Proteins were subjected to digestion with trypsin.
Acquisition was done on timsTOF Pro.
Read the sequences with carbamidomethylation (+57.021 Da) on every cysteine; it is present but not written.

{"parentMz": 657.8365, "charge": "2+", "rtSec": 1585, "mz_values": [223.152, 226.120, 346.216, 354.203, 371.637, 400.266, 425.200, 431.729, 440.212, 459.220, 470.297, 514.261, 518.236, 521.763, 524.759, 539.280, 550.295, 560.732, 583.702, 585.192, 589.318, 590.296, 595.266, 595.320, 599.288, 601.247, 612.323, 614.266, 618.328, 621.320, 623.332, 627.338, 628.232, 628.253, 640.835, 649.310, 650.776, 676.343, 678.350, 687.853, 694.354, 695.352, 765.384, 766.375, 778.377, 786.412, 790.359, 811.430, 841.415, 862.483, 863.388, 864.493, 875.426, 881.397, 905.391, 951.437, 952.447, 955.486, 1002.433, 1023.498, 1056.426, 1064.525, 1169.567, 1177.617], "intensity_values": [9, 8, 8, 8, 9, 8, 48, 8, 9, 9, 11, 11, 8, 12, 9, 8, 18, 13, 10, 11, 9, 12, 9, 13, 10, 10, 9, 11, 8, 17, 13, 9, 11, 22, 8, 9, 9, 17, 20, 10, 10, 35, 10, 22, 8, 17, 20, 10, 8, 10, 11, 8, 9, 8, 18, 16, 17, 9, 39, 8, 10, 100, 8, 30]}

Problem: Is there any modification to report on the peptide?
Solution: No modifications to list.

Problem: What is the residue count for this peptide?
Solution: 12 residues.

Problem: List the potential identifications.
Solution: HILADSGPVYDK
Posterior probability: 0.99
Also possible: none close

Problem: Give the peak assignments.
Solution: {"425.200": "y_3", "621.320": "y_5", "678.350": "y_6", "765.384": "y_7", "951.437": "y_9", "1064.525": "y_10", "1177.617": "y_11", "589.318": "y_11++", "550.295": "b_5", "694.354": "b_7", "863.388": "y_8-NH3", "676.343": "b_7-H2O", "223.152": "a_2", "952.447": "y_9 isotope"}

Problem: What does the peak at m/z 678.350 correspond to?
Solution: The ion y_6 accounts for m/z 678.350: the last 6 residues (GPVYDK), charge 1+.

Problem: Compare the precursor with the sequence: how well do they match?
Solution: Computed m/z 657.8381, giving -2.4 ppm error.

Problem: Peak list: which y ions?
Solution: y3, y5, y6, y7, y9, y10 and y11.

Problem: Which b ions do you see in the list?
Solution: b5 and b7.